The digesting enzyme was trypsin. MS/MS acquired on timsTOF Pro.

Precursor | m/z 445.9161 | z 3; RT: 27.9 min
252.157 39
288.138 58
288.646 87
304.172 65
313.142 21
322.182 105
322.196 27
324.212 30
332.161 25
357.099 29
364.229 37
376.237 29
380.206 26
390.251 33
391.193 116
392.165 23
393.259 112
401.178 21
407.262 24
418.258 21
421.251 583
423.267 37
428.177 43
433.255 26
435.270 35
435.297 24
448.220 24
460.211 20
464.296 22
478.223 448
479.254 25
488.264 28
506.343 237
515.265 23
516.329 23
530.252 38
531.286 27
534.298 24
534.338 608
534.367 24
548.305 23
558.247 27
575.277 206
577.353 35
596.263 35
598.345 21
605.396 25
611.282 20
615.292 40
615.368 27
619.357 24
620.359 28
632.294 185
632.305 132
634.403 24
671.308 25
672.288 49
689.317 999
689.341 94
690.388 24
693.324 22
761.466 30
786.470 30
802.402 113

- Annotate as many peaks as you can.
  288.138 = y5++, 304.172 = b3-H2O+, 322.182 = b3+, 324.212 = b6++, 391.193 = y3+, 393.259 = a4+, 421.251 = b4+, 460.211 = y4-H2O+, 478.223 = y4+, 506.343 = a5+, 516.329 = b5-H2O+, 534.298 = y11-H2O++, 534.338 = b5+, 558.247 = y5-NH3+, 575.277 = y5+, 632.305 = y6+, 671.308 = y7-H2O+, 672.288 = y7-NH3+, 689.317 = y7+, 761.466 = b8+, 802.402 = y8+

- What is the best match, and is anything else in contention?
  HIAVLLGGPSSER
Match confidence: 0.99

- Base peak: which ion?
  You are looking at y7+ at m/z 689.317, which corresponds to the last 7 residues (GGPSSER), charge 1+.

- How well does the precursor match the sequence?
  -3.1 ppm, based on a calculated m/z of 445.9175.

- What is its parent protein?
  D-alanine--D-alanine ligase (ddl, Q9A5A9), residues 15 to 27.

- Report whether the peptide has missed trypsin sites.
  None were missed.